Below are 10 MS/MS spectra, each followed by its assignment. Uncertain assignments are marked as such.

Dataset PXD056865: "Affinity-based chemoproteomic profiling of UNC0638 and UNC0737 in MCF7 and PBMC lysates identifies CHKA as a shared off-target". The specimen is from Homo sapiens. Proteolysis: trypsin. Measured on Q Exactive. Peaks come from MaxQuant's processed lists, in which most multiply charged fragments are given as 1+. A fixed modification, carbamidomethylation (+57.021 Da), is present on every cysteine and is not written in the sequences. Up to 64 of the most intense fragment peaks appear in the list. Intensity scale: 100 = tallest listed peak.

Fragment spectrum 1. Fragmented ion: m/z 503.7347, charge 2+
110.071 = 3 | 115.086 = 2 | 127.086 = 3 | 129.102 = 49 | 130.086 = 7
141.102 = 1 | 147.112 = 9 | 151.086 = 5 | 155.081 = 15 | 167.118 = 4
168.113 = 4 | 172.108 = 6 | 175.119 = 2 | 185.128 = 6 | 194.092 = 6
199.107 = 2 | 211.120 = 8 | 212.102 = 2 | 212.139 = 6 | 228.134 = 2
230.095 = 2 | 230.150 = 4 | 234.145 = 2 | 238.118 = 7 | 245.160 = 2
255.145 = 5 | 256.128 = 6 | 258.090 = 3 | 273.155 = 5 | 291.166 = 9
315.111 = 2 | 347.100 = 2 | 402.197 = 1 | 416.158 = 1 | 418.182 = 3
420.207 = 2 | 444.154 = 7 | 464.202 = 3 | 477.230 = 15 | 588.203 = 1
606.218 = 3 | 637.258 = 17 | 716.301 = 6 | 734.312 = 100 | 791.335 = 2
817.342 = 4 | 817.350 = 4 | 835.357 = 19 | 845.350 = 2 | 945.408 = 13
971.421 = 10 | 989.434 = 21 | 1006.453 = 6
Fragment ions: 175.12 = y1 +R, 734.31 = y5, 791.34 = y6 +G, 273.16 = b3 +KSG, 402.20 = b4 +E, 716.30 = y5-H2O, 199.11 = b2-NH3, 255.15 = b3-H2O, 256.13 = b3-NH3, 245.16 = a3, 1006.45 = prec
Sequence: KSGEEDWR
Posterior probability: 0.90
Alternative assignments: none
Intensity explained: 32%
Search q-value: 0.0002
Protein: Supervillin (SVIL, O95425)
Position in protein: 1136-1143
Taxon: Homo sapiens
Stretches of unproven order: K1-S2, E5-W7

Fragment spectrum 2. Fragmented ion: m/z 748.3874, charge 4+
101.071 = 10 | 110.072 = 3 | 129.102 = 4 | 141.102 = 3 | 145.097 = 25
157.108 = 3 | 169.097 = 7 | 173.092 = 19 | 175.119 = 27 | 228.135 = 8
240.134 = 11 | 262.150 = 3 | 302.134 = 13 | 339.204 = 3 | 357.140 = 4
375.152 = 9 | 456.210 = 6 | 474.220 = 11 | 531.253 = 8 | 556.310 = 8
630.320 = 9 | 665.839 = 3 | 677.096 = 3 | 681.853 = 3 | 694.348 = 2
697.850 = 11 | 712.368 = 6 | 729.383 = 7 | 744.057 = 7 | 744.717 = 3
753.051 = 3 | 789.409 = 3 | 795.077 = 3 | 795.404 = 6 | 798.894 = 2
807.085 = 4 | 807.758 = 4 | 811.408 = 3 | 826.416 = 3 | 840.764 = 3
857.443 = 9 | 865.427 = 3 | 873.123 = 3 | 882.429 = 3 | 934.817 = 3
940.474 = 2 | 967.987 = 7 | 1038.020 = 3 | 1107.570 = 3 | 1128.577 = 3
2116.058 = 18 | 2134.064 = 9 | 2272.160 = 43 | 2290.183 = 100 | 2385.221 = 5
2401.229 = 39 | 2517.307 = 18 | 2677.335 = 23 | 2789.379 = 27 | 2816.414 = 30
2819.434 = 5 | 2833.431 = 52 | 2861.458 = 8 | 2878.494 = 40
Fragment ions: 175.12 = y1 +R, 556.31 = y8++, 2290.18 = y20, 2517.31 = y22 +VQ, 173.09 = b2 +TA, 375.15 = b4 +SD, 474.22 = b5 +V, 940.47 = b10, 2816.41 = b26, 157.11 = y1-H2O, 967.99 = y16-NH3++, 2272.16 = y20-H2O, 2401.23 = y21-NH3, 357.14 = b4-H2O, 456.21 = b5-H2O, 145.10 = a2, 141.10 = internal-PA-CO, 169.10 = internal-PA, 228.14 = internal-VQ, 240.13 = internal-PAA, 302.13 = internal-SDV, 339.20 = internal-PAAV, 101.07 = immonium Q
Sequence: TASDVVQPAAVQAQGQVNDENRRPQRR
Posterior probability: 0.90
Alternative assignments: none
Intensity explained: 56%
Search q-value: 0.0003
Protein: Protein LSM14 homolog B (LSM14B, Q9BX40)
Position in protein: 196-222
Taxon: Homo sapiens
Stretches of unproven order: T1-A2, S3-D4, V6-Q7, P8-A10, V11-D19, E20-R26

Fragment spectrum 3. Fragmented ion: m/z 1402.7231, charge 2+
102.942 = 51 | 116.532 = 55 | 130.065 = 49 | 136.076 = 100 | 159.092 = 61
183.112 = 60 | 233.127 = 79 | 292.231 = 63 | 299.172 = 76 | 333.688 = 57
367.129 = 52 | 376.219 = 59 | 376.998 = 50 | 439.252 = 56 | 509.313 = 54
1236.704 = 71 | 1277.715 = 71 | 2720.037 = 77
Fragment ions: 376.22 = y3 +TQK, 1277.72 = y11, 299.17 = b3 +AIN, 509.31 = b5 +PL, 439.25 = internal-PLLD
Sequence: AINPLLDDDDQVAFSFILDNIVTQK
Posterior probability: 0.60
Alternative assignments: none of these, probability 0.40

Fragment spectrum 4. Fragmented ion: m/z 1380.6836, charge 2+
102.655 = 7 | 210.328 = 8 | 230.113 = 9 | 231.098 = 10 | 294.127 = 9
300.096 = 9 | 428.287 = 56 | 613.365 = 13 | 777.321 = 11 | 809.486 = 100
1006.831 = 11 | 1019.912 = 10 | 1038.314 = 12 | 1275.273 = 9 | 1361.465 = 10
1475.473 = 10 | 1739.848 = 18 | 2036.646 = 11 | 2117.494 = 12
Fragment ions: 428.29 = y4, 613.37 = y6 +GQ, 809.49 = y8 +PV, 1739.85 = y17, 231.10 = b2 +TE, 777.32 = b7-H2O, 230.11 = internal-TQ
Sequence: TEFTQGMILPTMNGESVDPVGQPALK
Posterior probability: 0.60
Alternative assignments: none of these, probability 0.40

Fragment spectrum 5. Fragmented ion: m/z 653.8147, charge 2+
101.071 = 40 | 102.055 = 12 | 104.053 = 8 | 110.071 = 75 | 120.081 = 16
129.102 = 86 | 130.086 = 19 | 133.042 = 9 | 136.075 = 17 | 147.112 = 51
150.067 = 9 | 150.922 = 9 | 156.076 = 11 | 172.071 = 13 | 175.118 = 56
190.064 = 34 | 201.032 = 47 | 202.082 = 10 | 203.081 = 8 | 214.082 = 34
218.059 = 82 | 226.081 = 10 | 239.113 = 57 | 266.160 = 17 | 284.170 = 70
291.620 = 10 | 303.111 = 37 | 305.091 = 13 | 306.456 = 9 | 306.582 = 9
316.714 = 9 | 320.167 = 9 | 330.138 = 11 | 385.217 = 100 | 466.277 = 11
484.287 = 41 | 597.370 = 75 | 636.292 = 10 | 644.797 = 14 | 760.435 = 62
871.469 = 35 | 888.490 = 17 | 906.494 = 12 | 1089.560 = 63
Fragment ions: 147.11 = y1 +K, 284.17 = y2 +H, 385.22 = y3 +T, 484.29 = y4 +V, 597.37 = y5 +L, 760.44 = y6 +Y, 888.49 = y7 +Q, 1089.56 = y9 +SN, 218.06 = b2 +GC, 305.09 = b3 +S, 129.10 = y1-H2O, 130.09 = y1-NH3, 266.16 = y2-H2O, 466.28 = y4-H2O, 871.47 = y7-NH3, 190.06 = a2, 644.80 = prec-H2O++, 202.08 = internal-SN, 239.11 = internal-TH, 330.14 = internal-SNQ, 101.07 = immonium Q, 110.07 = immonium H, 133.04 = immonium C(cam), 136.08 = immonium Y
Sequence: GCSNQYLVTHK
Posterior probability: 0.99
Alternative assignments: none
Intensity explained: 75%
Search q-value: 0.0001
Protein: Beta-1,3-galactosyltransferase 6 (B3GALT6, Q96L58)
Position in protein: 270-280
Taxon: Homo sapiens
Stretches of unproven order: G1-C2

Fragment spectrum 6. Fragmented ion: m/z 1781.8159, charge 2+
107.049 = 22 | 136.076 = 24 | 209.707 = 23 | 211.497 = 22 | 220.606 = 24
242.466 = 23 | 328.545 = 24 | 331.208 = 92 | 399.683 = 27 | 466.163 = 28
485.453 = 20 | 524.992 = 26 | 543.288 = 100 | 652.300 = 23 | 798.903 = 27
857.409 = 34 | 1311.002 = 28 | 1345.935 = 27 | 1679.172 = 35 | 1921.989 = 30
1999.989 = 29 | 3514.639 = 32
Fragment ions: 331.21 = y3 +GVR, 543.29 = y5 +PD, 857.41 = y8 +GQE, 466.16 = b3 +[Acetyl]-MEY, 136.08 = immonium Y
Sequence: [Acetyl]-MEYPAPATVQAADGGAAGPYSSSELLEGQEPDGVR
Posterior probability: 0.60
Alternative assignments: none of these, probability 0.40

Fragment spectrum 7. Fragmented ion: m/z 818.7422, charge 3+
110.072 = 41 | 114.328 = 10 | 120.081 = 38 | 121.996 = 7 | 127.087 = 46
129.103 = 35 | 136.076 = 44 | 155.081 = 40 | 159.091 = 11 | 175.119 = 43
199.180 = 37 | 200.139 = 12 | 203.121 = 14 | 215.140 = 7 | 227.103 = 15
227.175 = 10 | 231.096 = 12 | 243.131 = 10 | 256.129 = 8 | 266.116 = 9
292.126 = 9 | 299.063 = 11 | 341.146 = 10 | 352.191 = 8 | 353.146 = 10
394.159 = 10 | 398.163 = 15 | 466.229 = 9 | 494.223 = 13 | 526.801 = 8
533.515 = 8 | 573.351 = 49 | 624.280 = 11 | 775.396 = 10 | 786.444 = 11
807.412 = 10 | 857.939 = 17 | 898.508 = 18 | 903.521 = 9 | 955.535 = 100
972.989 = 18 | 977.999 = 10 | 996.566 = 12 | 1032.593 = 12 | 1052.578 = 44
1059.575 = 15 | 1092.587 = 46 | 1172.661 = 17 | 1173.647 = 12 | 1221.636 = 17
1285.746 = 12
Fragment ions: 175.12 = y1 +R, 573.35 = y4 +VWL, 898.51 = y7 +PLD, 955.54 = y8 +G, 1092.59 = y9 +H, 1221.64 = y10 +E, 155.08 = b2 +GP, 398.16 = b4 +EN, 266.12 = b3-H2O, 494.22 = b5-NH3, 624.28 = b6-H2O, 127.09 = a2, 256.13 = a3, 227.10 = internal-PE, 231.10 = internal-TE, 341.15 = internal-PEN, 394.16 = internal-TEY, 110.07 = immonium H, 136.08 = immonium Y, 159.09 = immonium W
Sequence: GPENIMVTEYVEHGPLDVWLR
Posterior probability: 0.90
Alternative assignments: none
Intensity explained: 55%
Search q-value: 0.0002
Protein: Non-receptor tyrosine-protein kinase TYK2 (TYK2, P29597)
Position in protein: 680-700
Taxon: Homo sapiens
Stretches of unproven order: G1-P2, E3-N4, I5-V11, P15-D17, V18-L20

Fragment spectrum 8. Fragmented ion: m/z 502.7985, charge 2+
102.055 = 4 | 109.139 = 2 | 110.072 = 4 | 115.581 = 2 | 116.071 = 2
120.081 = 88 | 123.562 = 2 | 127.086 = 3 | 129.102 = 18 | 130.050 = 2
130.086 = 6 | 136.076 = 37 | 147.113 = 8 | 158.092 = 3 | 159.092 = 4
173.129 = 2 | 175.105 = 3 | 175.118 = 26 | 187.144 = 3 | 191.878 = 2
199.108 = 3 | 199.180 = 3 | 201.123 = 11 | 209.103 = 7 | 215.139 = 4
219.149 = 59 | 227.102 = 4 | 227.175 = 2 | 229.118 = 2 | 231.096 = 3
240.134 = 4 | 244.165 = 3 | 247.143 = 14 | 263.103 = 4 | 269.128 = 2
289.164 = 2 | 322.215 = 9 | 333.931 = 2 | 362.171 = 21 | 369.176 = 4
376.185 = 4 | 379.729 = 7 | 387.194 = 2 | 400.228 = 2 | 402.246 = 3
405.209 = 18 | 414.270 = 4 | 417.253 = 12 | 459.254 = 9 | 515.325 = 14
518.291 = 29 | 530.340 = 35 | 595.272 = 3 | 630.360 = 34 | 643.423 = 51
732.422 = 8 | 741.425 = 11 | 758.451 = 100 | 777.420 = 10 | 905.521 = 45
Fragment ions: 147.11 = y1 +K, 417.25 = y3 +NR, 530.34 = y4 +L, 643.42 = y5 +L, 322.22 = y5++, 758.45 = y6 +D, 379.73 = y6++, 905.52 = y7 +F, 247.14 = b2 +VF, 362.17 = b3 +D, 129.10 = y1-H2O, 130.09 = y1-NH3, 400.23 = y3-NH3, 741.43 = y6-NH3, 219.15 = a2, 199.18 = internal-LL-CO, 201.12 = internal-DL-CO, 227.18 = internal-LL, 229.12 = internal-DL, 263.10 = internal-FD, 376.19 = internal-FDL, 120.08 = immonium F
Sequence: VFDLLNRK
Posterior probability: 0.99
Alternative assignments: none
Intensity explained: 65%
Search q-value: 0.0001
Protein: Kinesin-like protein KIF2A (KIF2A, O00139)
Position in protein: 374-381
Taxon: Homo sapiens
Stretches of unproven order: N6-R7

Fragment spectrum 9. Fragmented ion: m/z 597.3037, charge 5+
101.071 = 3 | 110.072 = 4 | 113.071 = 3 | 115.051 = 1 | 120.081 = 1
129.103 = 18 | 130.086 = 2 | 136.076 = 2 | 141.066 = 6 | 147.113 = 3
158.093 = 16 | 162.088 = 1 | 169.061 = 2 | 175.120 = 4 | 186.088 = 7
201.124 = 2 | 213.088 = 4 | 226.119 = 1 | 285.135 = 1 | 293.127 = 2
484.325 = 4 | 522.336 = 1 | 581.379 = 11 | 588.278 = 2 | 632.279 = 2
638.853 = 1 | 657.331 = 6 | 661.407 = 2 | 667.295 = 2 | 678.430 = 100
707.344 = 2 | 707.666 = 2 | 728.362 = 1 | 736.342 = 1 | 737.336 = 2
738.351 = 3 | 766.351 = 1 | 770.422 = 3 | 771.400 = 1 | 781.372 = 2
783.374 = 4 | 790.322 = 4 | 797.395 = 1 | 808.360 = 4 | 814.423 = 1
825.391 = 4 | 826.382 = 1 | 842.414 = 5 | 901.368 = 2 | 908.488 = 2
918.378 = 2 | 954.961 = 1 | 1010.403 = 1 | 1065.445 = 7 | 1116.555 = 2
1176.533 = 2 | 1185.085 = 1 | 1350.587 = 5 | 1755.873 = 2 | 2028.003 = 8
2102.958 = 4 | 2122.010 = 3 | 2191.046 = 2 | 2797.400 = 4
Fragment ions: 175.12 = y1 +R, 484.33 = y4 +PVL, 581.38 = y5 +P, 678.43 = y6 +P, 638.85 = y12++, 1755.87 = y16, 2028.00 = y19 +SGQ, 2797.40 = y27, 186.09 = b2 +NA, 842.41 = b9, 661.41 = y6-NH3, 169.06 = b2-NH3, 825.39 = b9-NH3, 158.09 = a2, 814.42 = a9, 201.12 = internal-IS, 213.09 = internal-PD, 101.07 = immonium Q, 110.07 = immonium H
Sequence: NASSRPASAISGQNNNHSGNKPDPPPVLR
Posterior probability: 0.90
Alternative assignments: none
Intensity explained: 60%
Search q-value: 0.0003
Protein: Ensconsin (MAP7, Q14244)
Position in protein: 34-62
Taxon: Homo sapiens
Stretches of unproven order: N1-A2, S3-A9, S11-Q13, N14-H17, S18-D23, P26-L28

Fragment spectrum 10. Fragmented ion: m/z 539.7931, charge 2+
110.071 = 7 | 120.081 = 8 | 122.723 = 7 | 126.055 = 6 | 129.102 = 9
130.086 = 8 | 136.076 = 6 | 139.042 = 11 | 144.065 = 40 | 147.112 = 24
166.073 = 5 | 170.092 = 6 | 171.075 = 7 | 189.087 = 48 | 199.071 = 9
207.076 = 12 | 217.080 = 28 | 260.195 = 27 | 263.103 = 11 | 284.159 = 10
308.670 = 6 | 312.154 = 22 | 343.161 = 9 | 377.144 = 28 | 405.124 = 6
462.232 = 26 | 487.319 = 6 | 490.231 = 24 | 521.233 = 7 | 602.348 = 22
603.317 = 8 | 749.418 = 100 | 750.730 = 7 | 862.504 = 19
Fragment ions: 147.11 = y1 +K, 260.20 = y2 +L, 487.32 = y4 +NI, 602.35 = y5 +D, 749.42 = y6 +F, 862.50 = y7 +I, 217.08 = b2 +DT, 129.10 = y1-H2O, 130.09 = y1-NH3, 199.07 = b2-H2O, 312.15 = b3-H2O, 189.09 = a2, 263.10 = internal-FD, 343.16 = internal-DNI, 377.14 = internal-FDN, 490.23 = internal-IFDN, 120.08 = immonium F
Sequence: DTIFDNILK
Posterior probability: 0.99
Alternative assignments: none
Intensity explained: 70%
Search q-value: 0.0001
Protein: Guanine nucleotide-binding protein subunit alpha-12 (GNA12, Q03113)
Position in protein: 95-103
Taxon: Homo sapiens
Stretches of unproven order: D1-T2, N6-I7